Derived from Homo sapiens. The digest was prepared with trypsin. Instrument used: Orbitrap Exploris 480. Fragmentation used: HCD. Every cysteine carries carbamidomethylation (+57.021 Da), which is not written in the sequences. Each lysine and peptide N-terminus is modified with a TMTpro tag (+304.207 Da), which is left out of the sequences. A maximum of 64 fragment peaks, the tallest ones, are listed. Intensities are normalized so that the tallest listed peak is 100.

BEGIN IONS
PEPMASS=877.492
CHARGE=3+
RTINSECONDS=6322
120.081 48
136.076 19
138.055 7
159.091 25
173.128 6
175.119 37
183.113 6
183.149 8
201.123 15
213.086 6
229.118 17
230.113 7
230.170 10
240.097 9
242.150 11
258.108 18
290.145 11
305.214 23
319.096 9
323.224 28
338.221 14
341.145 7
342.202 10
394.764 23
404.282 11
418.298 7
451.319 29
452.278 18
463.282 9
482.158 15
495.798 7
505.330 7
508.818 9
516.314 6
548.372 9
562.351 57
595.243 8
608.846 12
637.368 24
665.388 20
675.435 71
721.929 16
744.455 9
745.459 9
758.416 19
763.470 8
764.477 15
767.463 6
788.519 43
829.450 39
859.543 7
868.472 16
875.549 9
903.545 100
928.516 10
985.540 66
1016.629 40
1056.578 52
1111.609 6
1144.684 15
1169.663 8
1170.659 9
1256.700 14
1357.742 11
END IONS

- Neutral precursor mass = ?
  Evaluating 3 × (m/z − 1.00728) gives 2629.454 Da.

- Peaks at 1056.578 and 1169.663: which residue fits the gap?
  The residue mass of leucine or isoleucine (L/I) is 113.084, which matches the gap of 113.085.

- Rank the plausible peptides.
  GTVLLDLQETSLAGVANQLLDR
Confidence: 99%
Also possible: -

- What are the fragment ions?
  175.119: y1 +R, 290.145: y2 +D, 516.314: y4 +LL, 758.416: y6 +NQ, 829.450: y7 +A, 928.516: y8 +V, 985.540: y9 +G, 1056.578: y10 +A, 1169.663: y11 +L, 1256.700: y12 +S, 1357.742: y13 +T, 463.282: b2 +GT, 562.351: b3 +V, 675.435: b4 +L, 788.519: b5 +L, 903.545: b6 +D, 1016.629: b7 +L, 1144.684: b8 +Q, 875.549: a6, 173.128: int. TV-CO, 183.113: int. TV-H2O, 201.123: int. TV, 229.118: int. LD, 230.113: int. QE-CO, 240.097: int. QE-H2O, 242.150: int. LQ, 258.108: int. QE, 342.202: int. LLD, 305.214: intact tag, 1170.659: y11 isotope

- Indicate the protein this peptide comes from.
  Band 3 anion transport protein (SLC4A1, P02730), residues 117 to 138.

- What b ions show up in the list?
  b2, b3, b4, b5, b6, b7 and b8.

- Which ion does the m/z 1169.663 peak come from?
  At m/z 1169.663 the ion is y11, which denotes the last 11 residues (LAGVANQLLDR), charge 1+.

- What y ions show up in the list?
  y1, y2, y4, y6, y7, y8, y9, y10, y11, y12 and y13.